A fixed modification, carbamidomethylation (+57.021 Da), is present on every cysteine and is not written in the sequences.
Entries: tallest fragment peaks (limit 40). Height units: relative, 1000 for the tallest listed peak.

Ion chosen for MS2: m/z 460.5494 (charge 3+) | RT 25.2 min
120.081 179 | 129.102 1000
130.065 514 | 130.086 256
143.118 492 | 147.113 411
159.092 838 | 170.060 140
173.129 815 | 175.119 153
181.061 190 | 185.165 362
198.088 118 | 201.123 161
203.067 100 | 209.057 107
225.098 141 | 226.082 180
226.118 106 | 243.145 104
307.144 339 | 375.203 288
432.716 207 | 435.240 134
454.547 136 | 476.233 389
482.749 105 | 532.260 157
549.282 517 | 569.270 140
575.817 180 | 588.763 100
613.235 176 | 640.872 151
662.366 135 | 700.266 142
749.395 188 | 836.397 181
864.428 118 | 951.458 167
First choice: QNWSDSINKCK - 99%
Modifications: only the fixed ones; Chemical formula: C57H90N18O20S; Monoisotopic mass: 1378.6299 Da; Protein: C-type lectin domain-containing protein (LOC127366840, A0A8C4DX03); Location: 95-105; Organism: Dicentrarchus labrax; Measured neutral mass: 1378.626 Da; Residues the ladder does not order: Q1-N2
Ions assigned: y(1)-H2O = 129.102, y(1)-NH3 = 130.086, y(1) = 147.113, imm(W) = 159.092, int(SI-CO) = 173.129, int(SI) = 201.123, int(SD) = 203.067, b(2)-H2O = 225.098, b(2)-NH3 = 226.082, int(NK) = 243.145, y(2) = 307.144, y(6)^2 = 375.203, y(7)^2 = 432.716, y(3) = 435.240, parent-H2O^3 = 454.547, y(8)^2 = 476.233, y(4)-NH3 = 532.260, y(4) = 549.282, y(9)^2 = 569.270, b(5)-H2O = 613.235, y(5) = 662.366, b(6)-H2O = 700.266, y(6) = 749.395, y(7) = 864.428, y(8) = 951.458

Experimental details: The analysed material came from Dicentrarchus labrax. Digested with trypsin. Instrument for these spectra: Orbitrap Exploris 480.